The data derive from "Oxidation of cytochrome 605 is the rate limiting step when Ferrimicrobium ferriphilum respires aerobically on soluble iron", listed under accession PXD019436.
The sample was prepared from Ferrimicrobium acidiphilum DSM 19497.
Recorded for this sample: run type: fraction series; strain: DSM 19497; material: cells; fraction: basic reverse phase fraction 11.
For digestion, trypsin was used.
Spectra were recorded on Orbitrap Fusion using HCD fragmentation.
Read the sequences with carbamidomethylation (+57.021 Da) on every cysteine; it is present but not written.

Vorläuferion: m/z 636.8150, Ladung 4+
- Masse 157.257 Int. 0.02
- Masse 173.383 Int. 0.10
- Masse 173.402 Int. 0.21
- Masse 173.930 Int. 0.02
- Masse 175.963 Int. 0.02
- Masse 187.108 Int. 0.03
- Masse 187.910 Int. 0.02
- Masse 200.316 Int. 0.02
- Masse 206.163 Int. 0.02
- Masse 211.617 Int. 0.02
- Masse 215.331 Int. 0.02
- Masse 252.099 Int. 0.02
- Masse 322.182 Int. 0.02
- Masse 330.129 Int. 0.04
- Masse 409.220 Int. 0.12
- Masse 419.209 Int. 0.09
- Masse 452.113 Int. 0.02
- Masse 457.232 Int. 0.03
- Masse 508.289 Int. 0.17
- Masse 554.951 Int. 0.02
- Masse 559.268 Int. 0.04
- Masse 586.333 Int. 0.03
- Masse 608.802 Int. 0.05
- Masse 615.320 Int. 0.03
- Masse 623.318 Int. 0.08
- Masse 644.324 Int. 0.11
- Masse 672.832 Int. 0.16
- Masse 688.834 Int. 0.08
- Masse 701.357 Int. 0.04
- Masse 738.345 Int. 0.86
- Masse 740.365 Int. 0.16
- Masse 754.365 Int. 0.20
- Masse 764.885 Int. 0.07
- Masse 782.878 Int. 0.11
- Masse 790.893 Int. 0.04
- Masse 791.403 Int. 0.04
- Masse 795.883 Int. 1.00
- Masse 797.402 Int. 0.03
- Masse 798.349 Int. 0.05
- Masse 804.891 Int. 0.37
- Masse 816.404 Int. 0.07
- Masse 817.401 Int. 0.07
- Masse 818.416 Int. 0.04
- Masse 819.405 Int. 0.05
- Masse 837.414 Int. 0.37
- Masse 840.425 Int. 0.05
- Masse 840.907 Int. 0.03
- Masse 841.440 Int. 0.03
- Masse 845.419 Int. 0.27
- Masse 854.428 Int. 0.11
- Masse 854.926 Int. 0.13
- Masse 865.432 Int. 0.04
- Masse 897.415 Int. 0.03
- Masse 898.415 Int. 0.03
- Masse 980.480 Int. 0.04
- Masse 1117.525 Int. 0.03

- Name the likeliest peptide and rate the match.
  DVSLEHALDHVAGYTVVN(+0.98)DVSFR (confidence 0.99)

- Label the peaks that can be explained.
  - a2, 187.108
- int VN(+0.98)D, 330.129
- y3, 409.220
- y7^2, 419.209
- y4, 508.289
- b10^2, 559.268
- b11^2, 608.802
- y5, 623.318
- b12^2, 644.324
- b13^2, 672.832
- y6, 738.345
- b14^2, 754.365
- b15-18^2, 795.883
- b15^2, 804.891
- y7-18, 819.405
- y7, 837.414
- b16-18^2, 845.419
- b16^2, 854.428
- b16^2 isotope, 854.926
- b8, 865.432
- b9, 980.480
- b10, 1117.525